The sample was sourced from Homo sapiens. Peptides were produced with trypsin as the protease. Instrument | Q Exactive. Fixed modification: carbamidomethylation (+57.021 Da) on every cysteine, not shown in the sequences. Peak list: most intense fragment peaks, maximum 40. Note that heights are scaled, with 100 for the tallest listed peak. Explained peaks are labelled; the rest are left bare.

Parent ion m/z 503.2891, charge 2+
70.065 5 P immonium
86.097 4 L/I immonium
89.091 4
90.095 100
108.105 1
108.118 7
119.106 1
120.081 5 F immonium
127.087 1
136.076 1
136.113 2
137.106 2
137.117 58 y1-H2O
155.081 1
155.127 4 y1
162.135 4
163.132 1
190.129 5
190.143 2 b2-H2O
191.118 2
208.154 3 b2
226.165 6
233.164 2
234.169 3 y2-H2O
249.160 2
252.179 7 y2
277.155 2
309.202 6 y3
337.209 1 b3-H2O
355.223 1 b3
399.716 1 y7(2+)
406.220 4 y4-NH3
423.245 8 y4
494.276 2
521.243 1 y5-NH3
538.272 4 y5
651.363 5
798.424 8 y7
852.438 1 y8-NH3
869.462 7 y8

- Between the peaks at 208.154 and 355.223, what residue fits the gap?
  The residue mass of phenylalanine (F) is 147.068, which matches the gap of 147.069.

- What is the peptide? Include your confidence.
  K[Label:13C(6)15N(2)]AFLDNGPK[Label:13C(6)15N(2)] (prob. 99%)

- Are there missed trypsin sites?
  The peptide contains none.